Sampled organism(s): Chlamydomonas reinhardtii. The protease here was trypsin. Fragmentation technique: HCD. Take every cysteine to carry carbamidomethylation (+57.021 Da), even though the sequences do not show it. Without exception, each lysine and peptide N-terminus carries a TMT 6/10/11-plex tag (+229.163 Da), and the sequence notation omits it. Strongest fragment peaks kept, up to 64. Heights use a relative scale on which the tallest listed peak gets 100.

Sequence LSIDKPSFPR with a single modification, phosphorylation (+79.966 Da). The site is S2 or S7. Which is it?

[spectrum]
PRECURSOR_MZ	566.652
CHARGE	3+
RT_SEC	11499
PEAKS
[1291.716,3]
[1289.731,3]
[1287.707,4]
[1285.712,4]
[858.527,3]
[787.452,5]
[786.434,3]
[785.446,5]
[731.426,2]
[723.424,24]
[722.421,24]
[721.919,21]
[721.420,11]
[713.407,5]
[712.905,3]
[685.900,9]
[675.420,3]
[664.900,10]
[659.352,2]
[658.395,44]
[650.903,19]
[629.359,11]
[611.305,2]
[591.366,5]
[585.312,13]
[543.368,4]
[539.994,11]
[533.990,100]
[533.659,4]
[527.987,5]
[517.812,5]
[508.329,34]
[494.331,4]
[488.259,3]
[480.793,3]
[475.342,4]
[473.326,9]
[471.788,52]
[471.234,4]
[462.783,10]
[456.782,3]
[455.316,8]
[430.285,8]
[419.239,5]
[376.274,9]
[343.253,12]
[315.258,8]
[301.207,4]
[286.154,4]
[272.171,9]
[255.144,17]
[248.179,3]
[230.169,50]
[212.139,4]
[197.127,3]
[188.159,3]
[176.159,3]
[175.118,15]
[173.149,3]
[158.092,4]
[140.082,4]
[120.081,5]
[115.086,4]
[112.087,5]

There is a fit between b2 at 430.285, b5(2+) at 508.329 and b4 at 658.395 and S7, and none between b2 at 430.285, b5(2+) at 508.329 and b4 at 658.395 and S2. Assigned site S7: LSIDKPS[Phospho]FPR.

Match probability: 99%
Assignments: 533.99 is p-H3PO4(3+), 471.79 is y6-H3PO4(2+), 230.17 is whole tag, 658.40 is b4, 508.33 is b5(2+), 255.14 is y2-NH3, 175.12 is y1, 585.31 is y5-H3PO4, 343.25 is b1, 629.36 is y9-H3PO4(2+), 664.90 is b8-H3PO4(2+), 272.17 is y2, 430.29 is b2, 315.26 is a1, 455.32 is KP internal, 419.24 is y3, 591.37 is b7-H3PO4(2+), 120.08 is imm. F, 112.09 is imm. R-NH3, 158.09 is y1-NH3, 543.37 is b3, 488.26 is y4-H3PO4